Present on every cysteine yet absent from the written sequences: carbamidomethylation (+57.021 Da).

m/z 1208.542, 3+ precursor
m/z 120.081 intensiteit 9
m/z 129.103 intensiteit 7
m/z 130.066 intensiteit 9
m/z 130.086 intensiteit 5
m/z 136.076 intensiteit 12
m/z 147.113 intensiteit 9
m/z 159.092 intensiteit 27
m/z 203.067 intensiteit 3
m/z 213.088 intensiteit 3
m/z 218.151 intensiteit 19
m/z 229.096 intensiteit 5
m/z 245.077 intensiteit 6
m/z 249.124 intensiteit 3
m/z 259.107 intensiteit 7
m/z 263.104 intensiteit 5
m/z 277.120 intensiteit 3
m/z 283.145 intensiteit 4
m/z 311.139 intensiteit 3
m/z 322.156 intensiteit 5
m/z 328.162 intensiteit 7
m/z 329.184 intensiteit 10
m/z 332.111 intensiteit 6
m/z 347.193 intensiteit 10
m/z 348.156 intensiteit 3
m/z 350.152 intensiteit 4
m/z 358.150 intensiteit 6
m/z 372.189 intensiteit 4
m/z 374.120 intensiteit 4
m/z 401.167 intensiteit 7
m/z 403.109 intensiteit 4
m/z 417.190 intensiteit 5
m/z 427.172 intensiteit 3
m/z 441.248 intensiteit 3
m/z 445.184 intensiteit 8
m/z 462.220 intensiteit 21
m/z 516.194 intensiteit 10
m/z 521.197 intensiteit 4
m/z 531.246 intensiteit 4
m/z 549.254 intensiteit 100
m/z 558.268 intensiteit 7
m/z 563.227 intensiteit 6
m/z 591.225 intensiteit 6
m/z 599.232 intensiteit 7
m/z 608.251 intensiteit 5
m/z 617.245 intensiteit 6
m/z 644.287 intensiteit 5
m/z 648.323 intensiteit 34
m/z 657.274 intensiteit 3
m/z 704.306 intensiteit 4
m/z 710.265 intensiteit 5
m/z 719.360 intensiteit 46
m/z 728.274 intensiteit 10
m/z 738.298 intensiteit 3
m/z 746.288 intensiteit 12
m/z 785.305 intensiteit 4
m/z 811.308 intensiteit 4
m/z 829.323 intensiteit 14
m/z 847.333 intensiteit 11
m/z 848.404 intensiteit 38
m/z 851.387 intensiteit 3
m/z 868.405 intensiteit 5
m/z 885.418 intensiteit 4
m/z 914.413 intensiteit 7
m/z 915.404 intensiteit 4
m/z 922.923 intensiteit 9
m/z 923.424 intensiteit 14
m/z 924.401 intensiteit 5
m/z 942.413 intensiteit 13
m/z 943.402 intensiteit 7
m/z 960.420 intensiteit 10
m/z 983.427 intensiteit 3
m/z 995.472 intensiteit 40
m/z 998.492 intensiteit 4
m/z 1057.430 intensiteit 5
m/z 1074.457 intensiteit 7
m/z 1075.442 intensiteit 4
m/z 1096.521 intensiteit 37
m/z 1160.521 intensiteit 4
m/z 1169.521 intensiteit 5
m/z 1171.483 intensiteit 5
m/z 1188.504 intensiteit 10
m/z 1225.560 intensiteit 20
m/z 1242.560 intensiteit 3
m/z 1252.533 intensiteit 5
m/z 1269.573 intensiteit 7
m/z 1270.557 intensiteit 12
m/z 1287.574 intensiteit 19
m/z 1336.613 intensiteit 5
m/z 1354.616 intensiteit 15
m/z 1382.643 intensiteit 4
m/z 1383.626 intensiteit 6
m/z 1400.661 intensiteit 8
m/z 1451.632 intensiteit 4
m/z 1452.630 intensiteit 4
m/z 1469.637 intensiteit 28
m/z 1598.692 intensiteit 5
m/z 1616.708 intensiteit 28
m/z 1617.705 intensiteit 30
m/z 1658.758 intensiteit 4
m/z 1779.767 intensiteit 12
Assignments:
mz,ion
147.113,y1 +K
218.151,y2 +A
347.193,y3 +E
462.220,y4 +D
549.254,y5 +S
648.323,y6 +V
719.360,y7 +A
848.404,y8 +E
995.472,y9 +F
1096.521,y10 +T
1225.560,y11 +E
1354.616,y12 +E
1469.637,y13 +D
1616.708,y14 +F
1779.767,y15 +Y
983.427,y16^2 +W
401.167,b4
516.194,b5 +D
617.245,b6 +T
746.288,b7 +E
847.333,b8 +T
960.420,b9 +L
1074.457,b10 +N
1188.504,b11 +N
1287.574,b12 +V
1400.661,b13 +L
1658.758,b16 +SGN
129.103,y1-H2O
130.086,y1-NH3
329.184,y3-H2O
531.246,y5-H2O
1451.632,y13-H2O
1598.692,y14-H2O
599.232,b6-H2O
728.274,b7-H2O
829.323,b8-H2O
942.413,b9-H2O
1057.430,b10-NH3
1171.483,b11-NH3
1269.573,b12-H2O
1270.557,b12-NH3
1382.643,b13-H2O
1383.626,b13-NH3
203.067,internal SD
229.096,internal NN
245.077,internal DE
249.124,internal TF
259.107,internal SGN
263.104,internal FD
277.120,internal FE
283.145,internal YF-CO
311.139,internal YF
322.156,internal WY-CO
328.162,internal NNV
332.111,internal DDT
348.156,internal FEA
350.152,internal WY
358.150,internal GNW
372.189,internal LSGN
374.120,internal DEE
403.109,internal GDDD
441.248,internal LNNV
445.184,internal SGNW
120.081,imm(F)
136.076,imm(Y)
159.092,imm(W)
1452.630,y13-H2O iso1
1617.705,y14 iso1
Proposed sequence: LGDDDTETLNNVLSGNWYFDEETFEAVSDEAK
Confidence in the match: 99%
Molecular formula: C157H227N37O62
Theoretical neutral mass: 3622.5747 Da
Share of listed intensity explained: 84%
Source protein: Myosin light chain kinase 2, skeletal/cardiac muscle (MYLK2, Q9H1R3)
Protein positions: 483-514
Precursor neutral mass: 3622.604 Da
Stretches of unproven order: L1-D4, S14-N16

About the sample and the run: Origin (species): Homo sapiens. Fragmented by HCD.